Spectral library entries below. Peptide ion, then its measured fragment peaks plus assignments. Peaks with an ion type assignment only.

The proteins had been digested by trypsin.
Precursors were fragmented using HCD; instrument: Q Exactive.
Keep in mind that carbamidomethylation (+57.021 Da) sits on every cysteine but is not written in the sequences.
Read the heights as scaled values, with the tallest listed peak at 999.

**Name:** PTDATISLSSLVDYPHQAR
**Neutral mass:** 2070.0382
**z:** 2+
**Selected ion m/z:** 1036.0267
m/z (Th)  intensity  annotation
110.07  82  immonium H
136.08  41  immonium Y
171.11  72  a2
175.12  194  y1
199.11  94  b2
246.16  97  y2
270.11  36  internal-TDA-H2O
288.12  33  internal-TDA
296.12  74  b3-H2O
314.13  397  b3
357.18  85  a4
374.22  85  y3
385.17  358  b4
468.21  534  b5-H2O
486.22  376  b5
511.27  41  y4
571.31  81  a6
581.29  319  b6-H2O
599.30  169  b6
608.33  643  y5
668.33  246  b7-H2O
686.33  114  b7
771.39  864  y6
781.40  101  b8-H2O
799.41  36  b8
886.42  387  y7
955.47  36  b10-H2O
985.49  390  y8
1027.01  107  parent-H2O++
1068.55  31  b11-H2O
1098.58  173  y9
1185.60  439  y10
1254.62  31  y11-H2O
1272.63  893  y11
1300.66  68  b13
1385.70  369  y12
1455.74  38  y13-NH3
1472.76  999  y13
1567.81  30  y14-H2O
1585.83  328  y14
1686.89  157  y15
1757.92  62  y16
END
Conf.: 0.99

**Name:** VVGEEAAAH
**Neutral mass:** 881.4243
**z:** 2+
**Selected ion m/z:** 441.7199
m/z (Th)  intensity  annotation
102.06  27  immonium E
110.07  123  immonium H
156.08  505  y1
171.15  999  a2
199.14  282  b2
227.11  263  y2
256.17  18  b3
272.13  19  internal-EAA
298.15  97  y3
316.11  64  internal-GEE
343.16  45  internal-EAAA
369.19  102  y4
387.15  70  internal-GEEA
480.22  49  y5-H2O
498.23  92  y5
609.27  23  y6-H2O
627.28  27  y6
666.28  64  y7-H2O
684.29  638  y7
783.36  105  y8
END
Conf.: 0.99

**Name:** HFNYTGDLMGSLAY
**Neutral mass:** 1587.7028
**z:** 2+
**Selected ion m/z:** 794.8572
m/z (Th)  intensity  annotation
104.05  476  immonium M
110.07  206  immonium H
120.08  157  immonium F
136.08  245  immonium Y
145.06  31  internal-GS
157.13  72  internal-LA-CO
173.13  63  internal-SL-CO
182.08  382  y1
185.13  116  internal-LA
201.12  108  internal-SL
229.12  34  internal-DL
240.13  136  internal-GSL-H2O
253.12  303  y2
257.14  20  a2
258.09  174  internal-MGS-H2O
258.14  99  internal-GSL
272.16  21  internal-SLA
276.10  20  internal-MGS
285.13  86  b2
286.14  39  internal-GDL
329.18  90  internal-GSLA
381.17  43  b3-H2O
399.18  40  b3
418.17  108  b7++
474.72  282  b8++
540.23  133  b9++
559.74  34  b10-H2O++
562.24  107  b4
568.75  196  b10++
603.25  91  b11-H2O++
612.26  45  b11++
645.28  50  b5-H2O
663.29  69  b5
720.31  40  b6
835.34  533  b7
920.43  56  a8
930.41  62  b8-H2O
948.42  999  b8
1051.47  34  a9
1061.46  46  b9-H2O
1079.46  206  b9
1118.47  21  b10-H2O
1136.48  120  b10
1205.50  726  b11-H2O
1223.52  365  b11
1318.59  48  b12-H2O
1407.64  38  b13
END
Conf.: 0.99

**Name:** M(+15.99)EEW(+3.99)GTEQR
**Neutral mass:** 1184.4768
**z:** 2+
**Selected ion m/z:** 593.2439
m/z (Th)  intensity  annotation
101.07  140  immonium Q
102.06  161  immonium E
175.12  417  y1
213.09  162  b2-CH4SO
249.09  489  a2
259.07  257  b2-H2O
277.09  523  b2
286.15  45  y2-NH3
303.18  374  y2
342.13  165  b3-CH4SO
406.13  353  b3
432.22  133  y3
533.27  228  y4
561.25  180  parent-CH4SO++
590.29  999  y5
762.35  78  y6-H2O
763.34  294  y6-NH3
780.36  851  y6
891.40  245  y7-H2O
892.39  79  y7-NH3
909.41  720  y7
1020.44  74  y8-H2O
1038.44  278  y8
END
Conf.: 0.90